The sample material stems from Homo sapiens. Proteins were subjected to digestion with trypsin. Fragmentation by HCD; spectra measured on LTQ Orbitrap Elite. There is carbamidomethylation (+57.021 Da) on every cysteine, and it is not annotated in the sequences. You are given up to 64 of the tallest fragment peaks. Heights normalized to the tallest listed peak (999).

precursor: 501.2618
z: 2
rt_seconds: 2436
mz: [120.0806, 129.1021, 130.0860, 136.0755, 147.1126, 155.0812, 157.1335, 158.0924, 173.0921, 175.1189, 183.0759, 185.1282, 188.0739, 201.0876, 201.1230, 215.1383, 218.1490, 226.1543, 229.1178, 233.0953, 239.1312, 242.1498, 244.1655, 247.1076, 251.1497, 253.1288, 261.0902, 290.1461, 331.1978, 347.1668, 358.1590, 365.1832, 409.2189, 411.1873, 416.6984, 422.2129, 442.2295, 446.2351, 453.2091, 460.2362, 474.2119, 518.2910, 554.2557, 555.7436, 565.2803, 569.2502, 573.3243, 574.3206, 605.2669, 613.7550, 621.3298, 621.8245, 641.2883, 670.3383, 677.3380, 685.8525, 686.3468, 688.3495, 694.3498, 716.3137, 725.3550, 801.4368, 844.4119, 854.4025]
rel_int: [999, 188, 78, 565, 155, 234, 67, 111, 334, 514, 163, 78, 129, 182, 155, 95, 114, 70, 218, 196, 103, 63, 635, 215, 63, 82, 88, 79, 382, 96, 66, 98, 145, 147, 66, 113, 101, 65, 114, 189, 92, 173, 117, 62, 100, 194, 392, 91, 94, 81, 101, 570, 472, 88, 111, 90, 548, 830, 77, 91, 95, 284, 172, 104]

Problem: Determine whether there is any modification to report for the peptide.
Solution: No modification to report.

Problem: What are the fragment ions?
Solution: 147.11 is y1 | 244.17 is y2 | 331.20 is y3 | 460.24 is y4 | 573.32 is y5 | 688.35 is y6 | 801.44 is y7 | 201.09 is b2 | 129.10 is y1-H2O | 130.09 is y1-NH3 | 226.15 is y2-H2O | 442.23 is y4-H2O | 670.34 is y6-H2O | 183.08 is b2-H2O | 411.19 is b4-H2O | 173.09 is a2 | 358.16 is internal-DLE

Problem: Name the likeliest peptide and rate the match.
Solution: EALDLESPK (confidence 0.99)

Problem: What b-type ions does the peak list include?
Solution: b2.